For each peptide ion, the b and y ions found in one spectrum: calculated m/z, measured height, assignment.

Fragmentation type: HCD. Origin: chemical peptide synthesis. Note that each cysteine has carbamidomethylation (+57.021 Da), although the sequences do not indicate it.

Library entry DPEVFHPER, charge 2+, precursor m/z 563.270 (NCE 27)
- 175.119;0.05 y1
- 213.087;0.06 b2
- 269.640;0.01 y4++
- 304.162;0.01 y2
- 342.130;0.29 b3
- 343.174;0.01 y5++
- 392.709;0.06 y6++
- 401.214;0.27 y3
- 441.198;0.13 b4
- 457.230;0.07 y7++
- 505.756;1.00 y8++
- 538.273;0.23 y4
- 588.266;0.07 b5
- 685.342;0.45 y5
- 725.325;0.07 b6
- 784.410;0.18 y6
- 913.453;0.10 y7
- 951.421;0.01 b8

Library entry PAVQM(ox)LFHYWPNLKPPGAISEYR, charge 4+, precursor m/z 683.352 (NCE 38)
- 169.097;0.36 b2
- 175.119;0.21 y1
- 268.166;0.12 b3
- 338.182;0.23 y2
- 396.224;0.07 b4
- 446.730;0.34 y8++
- 470.739;0.18 b8++
- 495.256;0.84 y9++
- 543.260;0.05 b5
- 552.271;0.16 b9++
- 554.257;0.13 y4
- 559.304;0.06 y10++
- 645.310;0.11 b10++
- 656.344;0.07 b6
- 667.341;0.11 y5
- 693.837;0.04 b11++
- 738.378;0.05 y6
- 795.400;0.29 y7
- 803.412;0.12 b7
- 807.400;0.04 b13++
- 871.448;0.05 b14++
- 892.452;0.67 y8
- 940.471;0.09 b8
- 989.505;1.00 y9
- 1103.534;0.09 b9
- 1117.600;0.05 y10

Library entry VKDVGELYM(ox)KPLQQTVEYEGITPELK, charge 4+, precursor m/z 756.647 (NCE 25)
- 147.113;0.09 y1
- 228.171;0.08 b2
- 260.197;0.12 y2
- 294.174;0.07 y5++
- 343.198;0.06 b3
- 350.716;0.03 y6++
- 389.239;0.03 y3
- 442.266;0.08 b4
- 443.748;0.04 y8++
- 452.742;0.05 b8++
- 486.292;0.85 y4
- 525.279;0.15 y9++
- 526.260;0.03 b9++
- 549.292;0.05 b14+++
- 582.975;0.23 b15+++
- 587.340;0.84 y5
- 590.308;0.04 b10++
- 628.330;0.13 b6
- 639.335;0.03 y11++
- 659.012;0.12 b17+++
- 695.376;0.12 b12++
- 700.424;0.22 y6
- 713.366;0.09 b18+++
- 741.414;0.21 b7
- 759.405;0.26 b13++
- 823.435;0.21 b14++
- 842.433;0.04 y21+++
- 846.765;0.06 b22+++
- 861.440;0.05 y22+++
- 873.958;0.38 b15++
- 874.459;0.39 y15++
- 886.488;0.54 y8
- 904.477;0.10 b8
- 923.493;0.46 b16++
- 988.014;1.00 b17++
- 1049.551;0.33 y9
- 1060.551;0.07 y18++
- 1069.546;0.29 b18++
- 1162.578;0.34 b20++
- 1178.594;0.29 y10
- 1179.608;0.20 b10
- 1277.662;0.06 y11

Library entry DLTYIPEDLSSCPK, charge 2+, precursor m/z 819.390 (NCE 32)
- 147.113;0.01 y1
- 229.118;0.13 b2
- 244.166;0.06 y2
- 330.166;0.26 b3
- 404.196;0.07 y3
- 491.228;0.06 y4
- 493.229;0.10 b4
- 516.737;0.08 y9++
- 573.279;0.01 y10++
- 578.260;0.06 y5
- 606.313;0.02 b5
- 691.344;0.09 y6
- 806.371;0.06 y7
- 935.414;0.03 y8
- 1032.467;1.00 y9
- 1145.551;0.11 y10
- 1308.614;0.04 y11
- 1409.662;0.01 y12

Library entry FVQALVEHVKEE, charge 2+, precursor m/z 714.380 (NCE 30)
- 148.060;0.11 y1
- 247.144;0.76 b2
- 277.103;0.17 y2
- 375.203;1.00 b3
- 385.688;0.01 y6++
- 405.198;0.78 y3
- 446.240;0.64 b4
- 491.764;0.03 y8++
- 504.266;0.24 y4
- 527.282;0.06 y9++
- 559.324;0.25 b5
- 576.332;0.03 b10++
- 591.312;0.52 y10++
- 640.846;0.37 y11++
- 640.854;0.37 b11++
- 641.325;0.64 y5
- 658.392;0.08 b6
- 770.368;0.44 y6
- 787.435;0.05 b7
- 869.436;0.56 y7
- 924.494;0.16 b8
- 982.520;0.49 y8
- 1023.562;0.19 b9
- 1053.557;0.65 y9
- 1151.657;0.07 b10
- 1181.616;0.39 y10
- 1280.684;0.02 y11
- 1280.700;0.02 b11

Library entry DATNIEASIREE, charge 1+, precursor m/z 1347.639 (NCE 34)
- 187.071;0.04 b2
- 288.119;0.07 b3
- 402.162;0.17 b4
- 433.204;0.12 y3
- 515.246;0.19 b5
- 546.288;0.09 y4
- 633.320;0.11 y5
- 644.289;0.10 b6
- 704.357;0.68 y6
- 715.326;0.08 b7
- 802.358;0.07 b8
- 833.400;0.06 y7
- 946.484;0.09 y8
- 1060.527;0.06 y9
- 1071.543;0.17 b10
- 1161.575;0.05 y10
- 1200.585;0.15 b11
- 1232.612;1.00 y11

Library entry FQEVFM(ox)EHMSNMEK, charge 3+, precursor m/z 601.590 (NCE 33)
- 147.113;0.69 y1
- 276.134;0.77 b2
- 405.177;0.19 b3
- 407.196;0.12 y3
- 438.689;0.14 y7++
- 503.210;0.07 y8++
- 521.239;0.13 y4
- 576.728;0.36 y9++
- 608.271;0.41 y5
- 641.765;0.05 b10++
- 650.262;1.00 y10++
- 699.796;0.31 y11++
- 739.311;0.43 y6
- 764.307;0.58 b12++
- 764.317;0.58 y12++
- 828.347;0.07 y13++
- 876.370;0.43 y7
- 1005.413;0.31 y8
- 1152.448;0.15 y9
- 1282.523;0.03 b10
- 1299.517;0.13 y10

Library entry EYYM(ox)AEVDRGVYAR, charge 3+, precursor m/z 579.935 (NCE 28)
- 175.119;0.04 y1
- 293.113;0.07 b2
- 361.209;0.07 y6++
- 409.219;0.03 y3
- 418.722;0.08 y7++
- 468.257;0.18 y8++
- 532.778;0.31 y9++
- 565.309;0.02 y5
- 568.296;1.00 y10++
- 641.814;0.62 y11++
- 723.346;0.56 y12++
- 804.877;0.03 y13++

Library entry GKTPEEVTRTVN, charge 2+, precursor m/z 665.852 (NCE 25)
- 133.061;0.03 y1
- 186.124;0.38 b2
- 232.129;0.01 y2
- 287.171;0.33 b3
- 333.177;0.01 y3
- 489.278;0.02 y4
- 513.267;0.01 b5
- 522.770;0.30 y9++
- 550.291;0.03 b10++
- 573.293;0.32 y10++
- 590.326;0.07 y5
- 599.825;0.30 b11++
- 637.341;0.01 y11++
- 642.309;0.02 b6
- 689.394;0.07 y6
- 741.378;0.02 b7
- 818.437;0.07 y7
- 842.425;0.01 b8
- 947.479;0.04 y8
- 998.527;0.02 b9
- 1044.532;1.00 y9
- 1099.574;0.01 b10
- 1145.580;0.22 y10
- 1198.643;0.01 b11

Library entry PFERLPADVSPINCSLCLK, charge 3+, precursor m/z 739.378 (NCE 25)
- 147.113;0.04 y1
- 245.128;0.03 b2
- 260.197;0.03 y2
- 322.182;0.01 b5++
- 370.708;0.01 b6++
- 374.171;0.01 b3
- 390.691;0.01 y6++
- 406.227;0.03 b7++
- 420.228;0.07 y3
- 447.712;0.03 y7++
- 463.740;0.40 b8++
- 513.274;0.28 b9++
- 530.272;0.02 b4
- 533.312;0.03 y4
- 552.781;1.00 y9++
- 556.790;0.42 b10++
- 596.297;0.28 y10++
- 605.317;0.14 b11++
- 620.344;0.08 y5
- 643.356;0.05 b5
- 645.831;0.01 y11++
- 661.859;0.04 b12++
- 718.880;0.02 b13++
- 740.409;0.01 b6
- 780.374;0.11 y6
- 787.389;0.01 y14++
- 798.896;0.02 b14++
- 811.446;0.03 b7
- 842.412;0.01 b15++
- 843.931;0.01 y15++
- 894.417;0.36 y7
- 898.954;0.01 b16++
- 921.982;0.01 y16++
- 926.473;0.28 b8
- 978.969;0.01 b17++
- 986.503;0.03 y17++
- 1007.501;0.10 y8
- 1025.542;0.19 b9
- 1035.511;0.01 b18++
- 1060.037;0.03 y18++
- 1104.554;0.50 y9
- 1112.573;0.37 b10
- 1191.586;0.11 y10
- 1290.654;0.01 y11
- 1322.710;0.02 b12
- 1405.681;0.01 y12
- 1436.753;0.01 b13
- 1476.719;0.01 y13